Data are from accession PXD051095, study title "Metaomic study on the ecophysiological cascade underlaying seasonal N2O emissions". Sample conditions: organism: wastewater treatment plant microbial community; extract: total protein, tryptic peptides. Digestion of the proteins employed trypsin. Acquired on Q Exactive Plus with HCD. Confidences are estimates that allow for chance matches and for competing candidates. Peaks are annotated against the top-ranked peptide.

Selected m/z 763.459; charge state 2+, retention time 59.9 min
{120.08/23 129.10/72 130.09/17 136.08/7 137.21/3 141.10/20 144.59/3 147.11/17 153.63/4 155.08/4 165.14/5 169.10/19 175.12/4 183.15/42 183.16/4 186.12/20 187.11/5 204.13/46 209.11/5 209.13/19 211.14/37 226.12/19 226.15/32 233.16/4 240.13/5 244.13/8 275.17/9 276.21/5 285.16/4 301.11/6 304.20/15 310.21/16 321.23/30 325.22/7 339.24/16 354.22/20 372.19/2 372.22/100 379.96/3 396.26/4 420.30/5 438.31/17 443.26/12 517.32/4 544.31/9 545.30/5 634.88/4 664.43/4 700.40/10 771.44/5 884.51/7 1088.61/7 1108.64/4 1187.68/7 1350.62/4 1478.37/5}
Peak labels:
y1	147.11
y2	204.13
y3	275.17
y4	372.22
y5	443.26
y6	544.31
y8	700.40
y9	771.44
y10	884.51
y12	1088.61
y13	1187.68
b2	226.15
b3	339.24
b4	438.31
y1-H2O	129.10
y1-NH3	130.09
y2-H2O	186.12
y2-NH3	187.11
y4-H2O	354.22
b2-NH3	209.13
b3-H2O	321.23
b4-H2O	420.30
int. AP-CO	141.10
int. AP	169.10
int. PI-CO	183.15
int. PI	211.14
int. PAG	226.12
int. APA	240.13
int. PIV	310.21
Imm-F	120.08
Top candidate: KPIVGFIAGVTAPAGK, confident
Monoisotopic mass: 1524.9028 Da
Bond coverage: 12 of 15
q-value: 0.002
Source protein: Succinate--CoA ligase [ADP-forming] subunit alpha (sucD, A0A5S4EK26)
Protein positions: 237-252
Observed mass: 1524.903 Da
Stretches of unproven order: K1-P2, G5-F6, G9-V10